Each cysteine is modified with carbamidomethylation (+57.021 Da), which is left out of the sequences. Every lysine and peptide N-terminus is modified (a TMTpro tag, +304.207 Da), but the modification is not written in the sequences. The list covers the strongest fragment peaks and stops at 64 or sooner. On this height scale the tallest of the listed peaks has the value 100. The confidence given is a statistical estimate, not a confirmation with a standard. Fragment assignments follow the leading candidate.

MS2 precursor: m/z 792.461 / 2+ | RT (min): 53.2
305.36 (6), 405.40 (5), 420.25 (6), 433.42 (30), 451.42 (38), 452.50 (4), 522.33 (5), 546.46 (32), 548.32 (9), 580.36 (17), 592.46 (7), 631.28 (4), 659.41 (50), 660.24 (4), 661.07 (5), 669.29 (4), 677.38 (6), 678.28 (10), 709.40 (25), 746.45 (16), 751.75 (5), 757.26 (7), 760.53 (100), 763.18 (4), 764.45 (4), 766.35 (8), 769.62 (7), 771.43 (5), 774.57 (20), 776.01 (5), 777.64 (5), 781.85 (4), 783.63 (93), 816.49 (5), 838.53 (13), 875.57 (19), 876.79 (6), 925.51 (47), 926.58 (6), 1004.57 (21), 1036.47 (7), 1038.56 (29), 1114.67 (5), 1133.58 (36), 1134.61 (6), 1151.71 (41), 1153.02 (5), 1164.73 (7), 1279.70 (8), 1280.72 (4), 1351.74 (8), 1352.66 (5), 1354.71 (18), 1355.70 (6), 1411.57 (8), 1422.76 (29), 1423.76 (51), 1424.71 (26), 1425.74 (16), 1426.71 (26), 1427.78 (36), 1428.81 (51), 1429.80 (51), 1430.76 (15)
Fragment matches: 451.42 -> y1 +K | 580.36 -> y2 +E | 709.40 -> y3 +E | 838.53 -> y4 +E | 925.51 -> y5 +S | 1038.56 -> y6 +L | 1151.71 -> y7 +L | 546.46 -> b2 +QL | 659.41 -> b3 +L | 746.45 -> b4 +S | 875.57 -> b5 +E | 1004.57 -> b6 +E | 1133.58 -> b7 +E | 405.40 -> a1 | 433.42 -> b1 or y1-H2O | 783.63 -> parent-H2O^2 | 452.50 -> y1 13C | 660.24 -> b3 13C | 926.58 -> y5 13C
Hits:
- QLLSEEEK (very high)
Theoretical neutral mass: 1582.9063 Da; Bond coverage: 7 of 7; Order not shown by the fragments: none

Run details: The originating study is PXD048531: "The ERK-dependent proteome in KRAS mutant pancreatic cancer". Source species: Homo sapiens. Protein digestion was performed with trypsin. Spectra were acquired by CID fragmentation; the instrument was Orbitrap Fusion Lumos. Fragments were measured at unit resolution, so match them within 0.5 m/z.